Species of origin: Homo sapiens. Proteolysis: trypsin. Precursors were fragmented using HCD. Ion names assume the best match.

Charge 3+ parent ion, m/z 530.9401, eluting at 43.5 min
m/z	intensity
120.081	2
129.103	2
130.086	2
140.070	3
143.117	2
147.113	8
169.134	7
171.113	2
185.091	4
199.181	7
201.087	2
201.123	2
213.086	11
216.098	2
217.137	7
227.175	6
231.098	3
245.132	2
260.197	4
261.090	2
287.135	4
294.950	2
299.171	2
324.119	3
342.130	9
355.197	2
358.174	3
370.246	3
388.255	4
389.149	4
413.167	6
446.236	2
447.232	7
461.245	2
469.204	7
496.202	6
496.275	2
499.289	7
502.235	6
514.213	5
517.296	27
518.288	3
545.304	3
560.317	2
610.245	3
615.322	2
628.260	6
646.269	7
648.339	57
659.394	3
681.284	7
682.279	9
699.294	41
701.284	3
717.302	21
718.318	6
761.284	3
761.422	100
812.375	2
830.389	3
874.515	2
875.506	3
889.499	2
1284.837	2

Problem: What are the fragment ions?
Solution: y1 (147.113); y2 (260.197); y3 (388.255); y4 (517.296); y5 (648.339); y6 (761.422); y7 (874.515); b2 (231.098); b6 (646.269); b7 (717.302); b8 (830.389); y1-18 (129.103); y1-17 (130.086); y3-18 (370.246); y4-18 (499.289); b2-18 (213.086); b3-18 (342.130); b4-18 (413.167); b5-18 (514.213); b6-18 (628.260); b7-18 (699.294); b8-18 (812.375); int IL-28 (199.181); int EA (201.087); int TN (216.098); int LM-28 (217.137); int IL (227.175); int LM (245.132); int ME (261.090); int ATN (287.135); int NAI (299.171); int ATNA (358.174); int MEQ (389.149); int LMEQ (502.235)

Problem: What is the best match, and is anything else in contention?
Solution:
- ETEATNAILMEQIK - 99%

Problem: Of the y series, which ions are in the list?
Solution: y1, y2, y3, y4, y5, y6 and y7.

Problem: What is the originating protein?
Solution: GRIP and coiled-coil domain-containing protein 2 (GCC2, Q8IWJ2), residues 1581 to 1594.

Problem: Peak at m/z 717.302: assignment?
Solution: The identity of the m/z 717.302 peak is b7: the first 7 residues (ETEATNA), charge 1+.

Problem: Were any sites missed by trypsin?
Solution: None present.